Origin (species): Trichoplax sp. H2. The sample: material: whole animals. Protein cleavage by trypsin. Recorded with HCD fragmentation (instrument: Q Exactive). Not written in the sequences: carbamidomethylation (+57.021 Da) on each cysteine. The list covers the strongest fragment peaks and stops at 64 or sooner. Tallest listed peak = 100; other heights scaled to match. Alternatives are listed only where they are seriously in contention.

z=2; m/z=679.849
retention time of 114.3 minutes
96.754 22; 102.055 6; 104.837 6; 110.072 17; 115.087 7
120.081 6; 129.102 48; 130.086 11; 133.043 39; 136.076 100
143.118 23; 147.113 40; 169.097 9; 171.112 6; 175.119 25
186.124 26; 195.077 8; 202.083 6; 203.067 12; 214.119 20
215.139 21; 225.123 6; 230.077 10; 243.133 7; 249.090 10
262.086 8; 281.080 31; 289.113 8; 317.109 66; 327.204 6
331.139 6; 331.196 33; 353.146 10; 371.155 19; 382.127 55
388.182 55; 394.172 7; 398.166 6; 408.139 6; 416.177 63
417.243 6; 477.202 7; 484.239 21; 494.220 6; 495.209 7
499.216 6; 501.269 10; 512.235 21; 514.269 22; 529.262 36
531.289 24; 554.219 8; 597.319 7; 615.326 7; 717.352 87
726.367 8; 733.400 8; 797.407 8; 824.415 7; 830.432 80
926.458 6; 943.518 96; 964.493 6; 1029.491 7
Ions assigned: y1 147.113, y4 417.243, y5 531.289, y7 717.352, y8 830.432, y9 943.518, b2 203.067, b3 317.109, b4 416.177, b5 529.262, y1-H2O 129.102, y1-NH3 130.086, b4-H2O 398.166, b5-NH3 512.235, a3 289.113, a4 388.182, a5 501.269, internal LG-CO 143.118, internal LG 171.112, internal NV-CO 186.124, internal DN-CO 202.083, internal NV 214.119, internal DN 230.077, internal NVL 327.204, Imm-E 102.055
Best hit: SDNVLLGENGNVK
Assignment confidence: secure, 99%
PTMs: none | Chemical formula: C56H95N17O22 | Matched intensity: 56% | Backbone bonds with an ion: 8 of 12 | Observed mass: 1357.683 Da | Residues whose order the peaks leave open: S1-D2, G7-E8, G10-V12